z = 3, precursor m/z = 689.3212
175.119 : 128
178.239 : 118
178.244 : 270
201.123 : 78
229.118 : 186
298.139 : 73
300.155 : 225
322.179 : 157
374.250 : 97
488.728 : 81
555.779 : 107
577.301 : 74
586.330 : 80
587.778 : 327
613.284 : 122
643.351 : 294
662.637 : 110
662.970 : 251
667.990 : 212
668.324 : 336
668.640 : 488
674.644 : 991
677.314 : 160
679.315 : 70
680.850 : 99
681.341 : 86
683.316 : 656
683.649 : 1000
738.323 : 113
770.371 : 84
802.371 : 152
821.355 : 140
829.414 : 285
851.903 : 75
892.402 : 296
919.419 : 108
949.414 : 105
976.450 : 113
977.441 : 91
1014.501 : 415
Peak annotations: 175.12 -> y(1), 374.25 -> y(3), 586.33 -> y(5), 643.35 -> y(6), 322.18 -> y(6)^2+, 829.41 -> y(8), 976.45 -> y(9), 488.73 -> y(9)^2+, 587.78 -> y(11)^2+, 738.32 -> y(14)^2+, 802.37 -> y(15)^2+, 919.42 -> y(17)^2+, 613.28 -> y(17)^3+, 229.12 -> b(2), 300.16 -> b(3), 892.40 -> b(8), 555.78 -> y(11)-CH4SO^2+, 770.37 -> y(15)-CH4SO^2+, 201.12 -> a(2), 667.99 -> p-CH4SO^3+, 683.32 -> p-H2O^3+, 683.65 -> p-NH3^3+, 668.32 -> p-CH4SO^3+ isotope
Ranked matches: {"LDAYKADDPTM[Oxidation]GEGPDKAR": "99%"}
Chemical formula: C86H136N24O33S | Theoretical neutral mass: 2064.9422 Da | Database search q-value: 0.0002 | Protein: Syntaxin-binding protein 1 (STXBP1, P61764) | Residues: 209-227 | Protein's organism: Homo sapiens | Neutral mass: 2064.942 Da

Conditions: Sample source (organism): Homo sapiens. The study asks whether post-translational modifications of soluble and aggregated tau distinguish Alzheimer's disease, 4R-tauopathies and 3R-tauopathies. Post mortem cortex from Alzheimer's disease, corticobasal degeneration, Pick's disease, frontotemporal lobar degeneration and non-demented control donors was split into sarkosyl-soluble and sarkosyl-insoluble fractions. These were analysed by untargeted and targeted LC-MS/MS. Conditions of this sample: material: post mortem brain cortex. Digestion: trypsin. Data were collected with HCD fragmentation on Orbitrap Fusion Lumos.